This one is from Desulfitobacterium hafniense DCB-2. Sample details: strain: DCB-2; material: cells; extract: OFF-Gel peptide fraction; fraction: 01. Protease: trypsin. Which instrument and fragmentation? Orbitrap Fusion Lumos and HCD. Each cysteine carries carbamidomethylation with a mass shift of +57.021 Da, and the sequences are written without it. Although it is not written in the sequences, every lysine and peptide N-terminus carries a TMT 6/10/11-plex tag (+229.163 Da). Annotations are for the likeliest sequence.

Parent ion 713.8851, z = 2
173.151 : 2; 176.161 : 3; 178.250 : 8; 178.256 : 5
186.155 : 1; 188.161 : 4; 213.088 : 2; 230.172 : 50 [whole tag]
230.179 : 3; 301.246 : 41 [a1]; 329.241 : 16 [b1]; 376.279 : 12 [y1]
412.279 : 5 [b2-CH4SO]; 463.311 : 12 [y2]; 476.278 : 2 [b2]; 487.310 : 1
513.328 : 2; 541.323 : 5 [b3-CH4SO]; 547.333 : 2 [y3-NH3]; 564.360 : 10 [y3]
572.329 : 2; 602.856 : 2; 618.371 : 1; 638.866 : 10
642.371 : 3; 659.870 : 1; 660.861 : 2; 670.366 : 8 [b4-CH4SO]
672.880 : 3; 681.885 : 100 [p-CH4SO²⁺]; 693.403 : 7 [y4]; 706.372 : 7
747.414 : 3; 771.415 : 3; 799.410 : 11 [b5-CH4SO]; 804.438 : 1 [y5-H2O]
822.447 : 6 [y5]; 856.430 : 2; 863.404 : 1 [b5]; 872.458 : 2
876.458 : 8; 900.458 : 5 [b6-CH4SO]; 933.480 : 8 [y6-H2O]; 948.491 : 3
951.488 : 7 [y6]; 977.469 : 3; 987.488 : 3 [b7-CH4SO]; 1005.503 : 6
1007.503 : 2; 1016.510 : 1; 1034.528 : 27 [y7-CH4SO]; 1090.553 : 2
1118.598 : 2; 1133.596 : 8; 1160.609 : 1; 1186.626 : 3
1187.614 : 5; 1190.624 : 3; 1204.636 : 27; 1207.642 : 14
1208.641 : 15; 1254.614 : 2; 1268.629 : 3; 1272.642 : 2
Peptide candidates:
* VM[Oxidation]Q[Deamidated]EETSK	near certain, 99%
Modified residues: oxidation on M2 and deamidation on Q3 | Formula: C54[13C]8H105N11[15N]2O22S | Calculated monoisotopic mass: 1425.7427 Da | Precursor mass error: +9.1 ppm | Backbone bonds with an ion: 7 of 7 | Protein match: UspA domain protein (Dhaf_0870, B8FX47) | Neutral mass: 1425.756 Da